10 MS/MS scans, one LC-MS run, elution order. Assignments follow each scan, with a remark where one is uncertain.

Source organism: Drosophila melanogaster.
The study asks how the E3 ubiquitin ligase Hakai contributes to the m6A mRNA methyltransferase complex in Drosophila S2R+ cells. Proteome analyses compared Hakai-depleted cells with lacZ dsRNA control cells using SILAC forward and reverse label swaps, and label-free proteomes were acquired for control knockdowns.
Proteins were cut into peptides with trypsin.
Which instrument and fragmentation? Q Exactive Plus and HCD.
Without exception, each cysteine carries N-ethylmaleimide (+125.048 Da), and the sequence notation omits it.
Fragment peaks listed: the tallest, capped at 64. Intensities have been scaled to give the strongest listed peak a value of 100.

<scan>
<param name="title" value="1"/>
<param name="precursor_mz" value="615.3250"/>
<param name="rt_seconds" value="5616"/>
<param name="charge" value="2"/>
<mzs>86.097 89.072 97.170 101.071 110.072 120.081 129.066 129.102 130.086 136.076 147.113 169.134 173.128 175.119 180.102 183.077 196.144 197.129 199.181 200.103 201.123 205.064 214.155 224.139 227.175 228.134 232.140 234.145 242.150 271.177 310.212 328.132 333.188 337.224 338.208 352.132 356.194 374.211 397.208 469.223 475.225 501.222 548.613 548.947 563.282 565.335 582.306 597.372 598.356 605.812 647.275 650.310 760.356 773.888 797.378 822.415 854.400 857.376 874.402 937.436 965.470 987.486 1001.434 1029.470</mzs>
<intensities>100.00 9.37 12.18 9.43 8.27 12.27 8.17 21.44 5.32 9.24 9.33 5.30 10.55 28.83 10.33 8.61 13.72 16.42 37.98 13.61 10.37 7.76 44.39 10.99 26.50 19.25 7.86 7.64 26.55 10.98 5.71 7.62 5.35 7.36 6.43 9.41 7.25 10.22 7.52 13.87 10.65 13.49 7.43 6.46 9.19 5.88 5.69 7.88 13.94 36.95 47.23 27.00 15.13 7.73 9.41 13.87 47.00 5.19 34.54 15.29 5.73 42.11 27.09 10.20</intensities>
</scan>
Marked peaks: 175.119 y1, 232.140 y2, 475.225 y4, 647.275 y6, 760.356 y7, 874.402 y8, 987.486 y9, 242.150 b2, 857.376 y8-NH3, 224.139 b2-H2O, 337.224 b3-H2O, 338.208 b3-NH3, 565.335 b5-NH3, 101.071 a1, 214.155 a2, 605.812 prec-H2O 2+, 199.181 internal II-CO, 227.175 internal II, 228.134 internal IN, 86.097 immonium L/I
Possible identities: {"QIINLGDNEGR via the M+1 peak": 0.90}
Calculated mass: 1227.6208 Da

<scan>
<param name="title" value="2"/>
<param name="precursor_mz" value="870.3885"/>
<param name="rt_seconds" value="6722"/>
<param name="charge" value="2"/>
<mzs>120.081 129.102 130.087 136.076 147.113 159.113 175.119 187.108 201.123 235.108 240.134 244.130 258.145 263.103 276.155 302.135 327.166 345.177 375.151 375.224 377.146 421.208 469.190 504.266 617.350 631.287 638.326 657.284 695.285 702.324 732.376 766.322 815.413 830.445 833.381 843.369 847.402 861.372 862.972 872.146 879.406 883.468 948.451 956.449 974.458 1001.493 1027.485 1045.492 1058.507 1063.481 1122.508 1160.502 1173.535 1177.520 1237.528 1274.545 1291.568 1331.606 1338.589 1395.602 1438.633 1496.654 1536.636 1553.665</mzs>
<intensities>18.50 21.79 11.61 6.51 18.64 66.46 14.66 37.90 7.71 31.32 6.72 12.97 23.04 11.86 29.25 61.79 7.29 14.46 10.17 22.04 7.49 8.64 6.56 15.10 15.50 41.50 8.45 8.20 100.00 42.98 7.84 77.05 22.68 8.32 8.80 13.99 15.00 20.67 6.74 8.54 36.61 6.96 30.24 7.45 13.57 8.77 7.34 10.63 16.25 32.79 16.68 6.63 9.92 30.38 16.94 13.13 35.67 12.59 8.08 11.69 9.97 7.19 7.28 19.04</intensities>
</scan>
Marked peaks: 175.119 y1, 469.190 y3, 695.285 y5, 766.322 y6, 879.406 y7, 1122.508 y9, 1237.528 y10, 1338.589 y11, 1395.602 y12, 1496.654 y13, 244.130 b3, 345.177 b4, 861.372 b9, 974.458 b10, 1045.492 b11, 327.166 b4-H2O, 657.284 b8-H2O, 843.369 b9-H2O, 956.449 b10-H2O, 1027.485 b11-H2O, 833.381 a9, 240.134 internal GVT-H2O, 258.145 internal GVT, 375.151 internal TGTD
Possible identities: {"SGVTGTDGWIAPEMM[+31.9898]R": 0.45, "SGVTGTDGWIAPEM[+31.9898]MR": 0.45}
Looks chimeric with: SVDFNNDTDDLEVEK, 2+, precursor 870.38. Ions: 147.113 y1, 187.108 b2, 276.155 y2, 302.135 b3, 375.224 y3, 504.266 y4, 617.350 y5, 732.376 y6, 847.402 y7, 948.451 y8, 1063.481 y9, 1177.520 y10, 1291.568 y11, 1438.633 y12, 1553.665 y13

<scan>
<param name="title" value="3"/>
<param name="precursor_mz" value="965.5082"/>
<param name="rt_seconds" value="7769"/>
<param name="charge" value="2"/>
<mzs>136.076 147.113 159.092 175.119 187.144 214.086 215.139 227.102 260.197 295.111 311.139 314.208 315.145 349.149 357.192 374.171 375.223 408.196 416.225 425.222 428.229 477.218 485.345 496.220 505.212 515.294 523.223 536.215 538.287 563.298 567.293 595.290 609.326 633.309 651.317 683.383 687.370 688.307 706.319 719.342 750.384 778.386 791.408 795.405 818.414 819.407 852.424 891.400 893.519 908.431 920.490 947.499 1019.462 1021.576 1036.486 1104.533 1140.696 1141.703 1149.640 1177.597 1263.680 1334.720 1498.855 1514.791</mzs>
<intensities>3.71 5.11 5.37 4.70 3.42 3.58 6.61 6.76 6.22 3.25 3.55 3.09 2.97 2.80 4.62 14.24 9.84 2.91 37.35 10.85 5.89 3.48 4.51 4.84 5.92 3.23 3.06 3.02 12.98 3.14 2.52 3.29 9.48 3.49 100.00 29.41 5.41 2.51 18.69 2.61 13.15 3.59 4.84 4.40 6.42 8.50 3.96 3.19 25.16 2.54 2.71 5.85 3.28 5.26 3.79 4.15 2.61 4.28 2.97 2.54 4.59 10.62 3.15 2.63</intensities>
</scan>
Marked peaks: 175.119 y1, 416.225 y4, 515.294 y5, 683.383 y7, 893.519 y9, 1021.576 y10, 1149.640 y11, 1263.680 y12, 1334.720 y13, 311.139 b2, 496.220 b4, 595.290 b5, 908.431 b8, 1036.486 b9, 891.400 b8-NH3, 1019.462 b9-NH3, 567.293 a5, 349.149 internal YGQ, 136.076 immonium Y
Possible identities: {"FYGQVANQQPIPAVPGSR via the M+1 peak": 0.99}
Calculated mass: 1927.9904 Da

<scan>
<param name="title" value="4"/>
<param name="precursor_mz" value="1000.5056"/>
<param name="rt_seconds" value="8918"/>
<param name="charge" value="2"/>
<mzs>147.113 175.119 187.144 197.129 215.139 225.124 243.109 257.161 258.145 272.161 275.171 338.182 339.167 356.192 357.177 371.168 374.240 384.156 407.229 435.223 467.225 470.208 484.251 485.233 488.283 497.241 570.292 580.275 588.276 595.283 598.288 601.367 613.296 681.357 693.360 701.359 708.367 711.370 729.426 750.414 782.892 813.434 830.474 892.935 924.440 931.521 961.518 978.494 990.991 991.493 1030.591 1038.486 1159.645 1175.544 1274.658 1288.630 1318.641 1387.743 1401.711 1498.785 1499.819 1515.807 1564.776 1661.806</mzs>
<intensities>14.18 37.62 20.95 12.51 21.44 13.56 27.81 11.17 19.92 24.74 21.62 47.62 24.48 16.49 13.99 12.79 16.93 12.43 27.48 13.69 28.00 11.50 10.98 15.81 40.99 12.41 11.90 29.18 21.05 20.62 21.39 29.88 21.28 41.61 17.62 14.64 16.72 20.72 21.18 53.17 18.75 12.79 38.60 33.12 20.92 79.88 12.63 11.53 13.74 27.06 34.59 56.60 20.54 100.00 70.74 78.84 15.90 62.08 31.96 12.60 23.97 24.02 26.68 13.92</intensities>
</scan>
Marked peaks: 175.119 y1, 338.182 y2, 467.225 y3, 681.357 y5, 924.440 y7, 1038.486 y8, 1175.544 y9, 588.276 y9 2+, 1288.630 y10, 1401.711 y11, 701.359 y11 2+, 1564.776 y12, 782.892 y12 2+, 892.935 y14 2+, 215.139 b2, 272.161 b3, 435.223 b4, 598.288 b5, 711.370 b6, 961.518 b8, 1318.641 b11, 1661.806 b14, 197.129 b2-H2O, 580.275 b5-H2O, 693.360 b6-H2O, 187.144 a2, 407.229 a4, 570.292 a5, 990.991 prec-H2O 2+, 991.493 prec-NH3 2+, 243.109 internal NQ, 384.156 internal GYY, 497.241 internal LGYY
Possible identities: {"TLGYYILHNQDTLEYR via the M+1 peak": 0.99}
Calculated mass: 1997.9847 Da

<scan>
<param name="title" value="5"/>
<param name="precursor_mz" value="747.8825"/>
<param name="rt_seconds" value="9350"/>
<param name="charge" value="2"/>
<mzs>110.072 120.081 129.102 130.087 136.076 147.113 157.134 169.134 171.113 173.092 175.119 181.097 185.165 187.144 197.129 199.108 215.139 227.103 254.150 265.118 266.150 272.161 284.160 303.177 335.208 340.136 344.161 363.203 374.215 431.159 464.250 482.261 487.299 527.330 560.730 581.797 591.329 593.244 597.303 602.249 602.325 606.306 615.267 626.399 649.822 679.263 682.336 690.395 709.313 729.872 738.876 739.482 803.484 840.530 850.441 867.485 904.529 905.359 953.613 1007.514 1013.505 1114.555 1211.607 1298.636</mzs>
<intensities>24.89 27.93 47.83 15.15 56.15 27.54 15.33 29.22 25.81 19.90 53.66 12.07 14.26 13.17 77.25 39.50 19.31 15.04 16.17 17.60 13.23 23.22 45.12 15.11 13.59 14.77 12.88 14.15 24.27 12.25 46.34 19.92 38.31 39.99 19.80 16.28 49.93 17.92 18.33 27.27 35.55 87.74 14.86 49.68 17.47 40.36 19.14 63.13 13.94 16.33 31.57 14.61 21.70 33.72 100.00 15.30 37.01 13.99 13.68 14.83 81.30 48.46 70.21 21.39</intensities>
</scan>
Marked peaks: 175.119 y1, 303.177 y2, 374.215 y3, 487.299 y4, 602.325 y5, 850.441 y7, 1013.505 y8, 1114.555 y9, 1211.607 y10, 606.306 y10 2+, 1298.636 y11, 649.822 y11 2+, 197.129 b2, 284.160 b3, 482.261 b5, 597.303 y10-H2O 2+, 266.150 b3-H2O, 363.203 b4-H2O, 464.250 b5-H2O, 169.134 a2, 738.876 prec-H2O 2+, 171.113 internal PT-CO, 181.097 internal PT-H2O, 199.108 internal PT, 265.118 internal TY, 120.081 immonium F, 136.076 immonium Y
Possible identities: {"[+26.0157]-LGSPTYTFDLAQR": 0.90}
Calculated mass: 1493.7514 Da

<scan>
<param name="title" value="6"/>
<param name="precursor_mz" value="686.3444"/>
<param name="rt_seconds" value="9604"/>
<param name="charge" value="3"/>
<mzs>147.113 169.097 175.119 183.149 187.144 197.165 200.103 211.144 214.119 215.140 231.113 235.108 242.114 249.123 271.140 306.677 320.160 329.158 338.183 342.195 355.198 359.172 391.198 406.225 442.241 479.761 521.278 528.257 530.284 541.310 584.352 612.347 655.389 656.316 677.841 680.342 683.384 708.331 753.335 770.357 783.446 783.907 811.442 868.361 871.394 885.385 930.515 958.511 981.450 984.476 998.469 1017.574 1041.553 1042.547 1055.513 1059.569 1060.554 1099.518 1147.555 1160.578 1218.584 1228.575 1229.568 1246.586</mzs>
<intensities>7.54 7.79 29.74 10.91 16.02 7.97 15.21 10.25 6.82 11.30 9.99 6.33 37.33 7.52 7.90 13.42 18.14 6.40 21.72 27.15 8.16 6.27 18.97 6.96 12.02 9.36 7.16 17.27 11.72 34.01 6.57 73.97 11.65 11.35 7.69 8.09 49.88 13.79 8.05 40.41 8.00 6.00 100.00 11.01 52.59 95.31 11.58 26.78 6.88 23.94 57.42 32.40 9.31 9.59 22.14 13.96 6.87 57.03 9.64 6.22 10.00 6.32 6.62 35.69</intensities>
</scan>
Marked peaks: 175.119 y1, 338.183 y2, 528.257 y3, 656.316 y4, 770.357 y5, 885.385 y6, 998.469 y7, 1099.518 y8, 1246.586 y9, 329.158 b3, 442.241 b4, 541.310 b5, 612.347 b6, 306.677 b6 2+, 683.384 b7, 342.195 b7 2+, 811.442 b8, 406.225 b8 2+, 958.511 b9, 479.761 b9 2+, 1059.569 b10, 530.284 b10 2+, 753.335 y5-NH3, 868.361 y6-NH3, 981.450 y7-NH3, 1228.575 y9-H2O, 1229.568 y9-NH3, 1041.553 b10-H2O, 521.278 b10-H2O 2+, 584.352 a6, 655.389 a7, 783.446 a8, 930.515 a9, 680.342 prec-H2O 3+, 187.144 internal TL-CO, 200.103 internal AQ, 215.140 internal TL, 231.113 internal FT-H2O, 249.123 internal FT, 271.140 internal AAQ, 1042.547 b10-H2O isotope
Possible identities: {"RGDLVAAQFTLDNQW[+3.9949]YR": 0.90}
Calculated mass: 2056.0126 Da

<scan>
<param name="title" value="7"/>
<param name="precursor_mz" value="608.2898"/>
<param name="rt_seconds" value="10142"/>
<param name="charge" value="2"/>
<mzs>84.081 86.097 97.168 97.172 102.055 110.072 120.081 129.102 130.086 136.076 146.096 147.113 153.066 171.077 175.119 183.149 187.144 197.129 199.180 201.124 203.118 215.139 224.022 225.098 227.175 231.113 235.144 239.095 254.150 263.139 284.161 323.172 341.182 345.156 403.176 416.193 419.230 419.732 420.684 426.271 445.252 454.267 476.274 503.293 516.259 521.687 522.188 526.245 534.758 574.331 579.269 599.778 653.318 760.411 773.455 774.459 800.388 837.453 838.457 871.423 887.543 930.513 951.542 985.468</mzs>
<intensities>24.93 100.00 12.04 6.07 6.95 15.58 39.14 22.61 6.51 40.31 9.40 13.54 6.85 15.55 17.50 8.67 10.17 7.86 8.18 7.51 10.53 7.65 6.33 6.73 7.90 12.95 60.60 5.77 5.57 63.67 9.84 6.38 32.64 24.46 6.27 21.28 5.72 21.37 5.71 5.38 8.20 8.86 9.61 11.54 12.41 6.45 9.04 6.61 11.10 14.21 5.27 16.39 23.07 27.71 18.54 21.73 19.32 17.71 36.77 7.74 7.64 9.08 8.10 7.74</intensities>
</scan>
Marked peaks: 175.119 y1, 403.176 y2, 516.259 y3, 653.318 y4, 800.388 y5, 871.423 y6, 985.468 y7, 231.113 b2, 345.156 b3, 416.193 b4, 146.096 a1, 203.118 a2, 599.778 prec-NH3 2+, 86.097 immonium L/I, 110.072 immonium H, 120.081 immonium F
Possible identities: {"[+26.0157]-FGNAFHLCR": 0.70, "other": 0.30}

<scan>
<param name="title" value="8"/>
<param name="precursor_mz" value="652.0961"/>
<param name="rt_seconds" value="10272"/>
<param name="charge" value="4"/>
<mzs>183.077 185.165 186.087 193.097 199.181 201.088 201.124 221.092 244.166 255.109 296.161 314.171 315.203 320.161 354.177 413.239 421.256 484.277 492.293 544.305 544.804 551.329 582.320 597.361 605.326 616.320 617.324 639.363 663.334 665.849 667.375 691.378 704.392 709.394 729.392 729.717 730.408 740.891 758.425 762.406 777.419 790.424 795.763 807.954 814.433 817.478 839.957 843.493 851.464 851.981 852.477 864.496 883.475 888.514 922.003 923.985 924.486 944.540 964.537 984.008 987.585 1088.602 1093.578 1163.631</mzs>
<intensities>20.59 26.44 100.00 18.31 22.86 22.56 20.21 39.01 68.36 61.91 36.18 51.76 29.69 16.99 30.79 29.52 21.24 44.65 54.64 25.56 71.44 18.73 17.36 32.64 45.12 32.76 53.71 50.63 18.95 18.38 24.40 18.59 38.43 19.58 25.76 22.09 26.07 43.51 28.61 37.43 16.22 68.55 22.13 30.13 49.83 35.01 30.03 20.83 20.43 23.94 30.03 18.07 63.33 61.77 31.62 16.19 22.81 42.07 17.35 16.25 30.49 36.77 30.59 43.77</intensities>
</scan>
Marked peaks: 421.256 y3, 492.293 y4, 639.363 y5, 617.324 y12 2+, 665.849 y13 2+, 807.954 y15 2+, 864.496 y16 2+, 922.003 y17 2+, 1093.578 y20 2+, 729.392 y20 3+, 762.406 y21 3+, 814.433 y23 3+, 221.092 b2, 320.161 b3, 193.097 a2, 314.171 internal VVD
Possible identities: {"YGVVDDIDIKRPPPGTGNAFAFVR via the M+1 peak": 0.99}
Calculated mass: 2603.3496 Da

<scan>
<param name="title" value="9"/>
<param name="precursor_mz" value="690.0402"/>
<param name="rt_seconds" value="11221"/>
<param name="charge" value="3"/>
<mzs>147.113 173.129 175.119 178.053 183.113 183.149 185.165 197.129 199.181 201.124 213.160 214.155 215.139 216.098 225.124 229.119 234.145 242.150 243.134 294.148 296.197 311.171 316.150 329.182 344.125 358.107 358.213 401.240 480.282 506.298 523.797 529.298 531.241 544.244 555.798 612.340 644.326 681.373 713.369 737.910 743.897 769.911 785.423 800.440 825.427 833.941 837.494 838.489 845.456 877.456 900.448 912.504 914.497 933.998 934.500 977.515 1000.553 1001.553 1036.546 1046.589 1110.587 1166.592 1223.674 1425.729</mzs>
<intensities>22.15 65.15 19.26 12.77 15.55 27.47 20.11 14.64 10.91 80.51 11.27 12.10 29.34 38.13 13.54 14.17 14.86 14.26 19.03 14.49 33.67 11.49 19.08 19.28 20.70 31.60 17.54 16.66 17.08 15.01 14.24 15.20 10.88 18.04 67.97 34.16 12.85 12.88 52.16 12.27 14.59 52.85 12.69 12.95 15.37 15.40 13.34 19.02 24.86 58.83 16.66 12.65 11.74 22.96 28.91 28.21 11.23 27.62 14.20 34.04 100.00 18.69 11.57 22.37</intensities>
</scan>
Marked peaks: 147.113 y1, 294.148 y2, 544.244 y4, 785.423 y6, 900.448 y7, 1110.587 y9, 555.798 y9 2+, 1223.674 y10, 612.340 y10 2+, 1425.729 y12, 713.369 y12 2+, 769.911 y13 2+, 833.941 y14 2+, 877.456 y15 2+, 933.998 y16 2+, 977.515 y17 2+, 201.124 b2, 401.240 b4, 529.298 b5, 1046.589 y9-CH4SO, 523.797 y9-CH4SO 2+, 681.373 y12-CH4SO 2+, 737.910 y13-CH4SO 2+, 825.427 y14-NH3 2+, 845.456 y15-CH4SO 2+, 183.113 b2-H2O, 296.197 b3-H2O, 173.129 a2, 214.155 internal QI-CO, 216.098 internal SQ, 229.119 internal DI, 242.150 internal QI, 311.171 internal LSQ-H2O, 316.150 internal ISD, 329.182 internal LSQ, 934.500 y16 2+ isotope
Possible identities: {"LSLSQISDIPIDKLSYM[+15.9949]K via the M+1 peak": 0.99}
Calculated mass: 2066.0969 Da

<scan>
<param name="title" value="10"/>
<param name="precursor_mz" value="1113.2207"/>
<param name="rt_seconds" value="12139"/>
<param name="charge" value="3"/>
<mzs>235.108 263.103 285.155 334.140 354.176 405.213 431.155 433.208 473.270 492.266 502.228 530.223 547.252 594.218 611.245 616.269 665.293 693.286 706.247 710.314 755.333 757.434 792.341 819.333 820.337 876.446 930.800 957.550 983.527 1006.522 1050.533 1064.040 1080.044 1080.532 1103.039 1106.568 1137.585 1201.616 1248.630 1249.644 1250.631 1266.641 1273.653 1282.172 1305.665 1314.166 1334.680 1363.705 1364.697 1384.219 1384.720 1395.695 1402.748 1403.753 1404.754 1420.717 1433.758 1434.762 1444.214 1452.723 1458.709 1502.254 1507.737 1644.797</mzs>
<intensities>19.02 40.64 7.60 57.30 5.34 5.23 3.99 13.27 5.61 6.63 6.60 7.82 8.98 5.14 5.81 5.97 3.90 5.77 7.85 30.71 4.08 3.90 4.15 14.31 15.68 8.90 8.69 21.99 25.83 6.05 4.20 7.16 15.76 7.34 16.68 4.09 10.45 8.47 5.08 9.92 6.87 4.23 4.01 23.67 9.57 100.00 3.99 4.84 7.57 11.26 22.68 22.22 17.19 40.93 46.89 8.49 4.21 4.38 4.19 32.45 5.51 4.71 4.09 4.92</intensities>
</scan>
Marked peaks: 473.270 y4, 757.434 y6, 983.527 y8, 492.266 y8 2+, 1137.585 y19 2+, 1201.616 y20 2+, 1314.166 y22 2+, 1395.695 y23 2+, 1452.723 y24 2+, 1502.254 y25 2+, 263.103 b2, 334.140 b3, 433.208 b4, 547.252 b5, 710.314 b6, 876.446 y15-H2O 2+, 1305.665 y22-NH3 2+, 1444.214 y24-NH3 2+, 530.223 b5-NH3, 693.286 b6-NH3, 235.108 a2, 405.213 a4, 285.155 internal AVN, 354.176 internal PQQ
Possible identities: {"DFAVNYPQQYDLLQQMLSAQPEQRPQTK via the M+1 peak": 0.90}
Calculated mass: 3335.6245 Da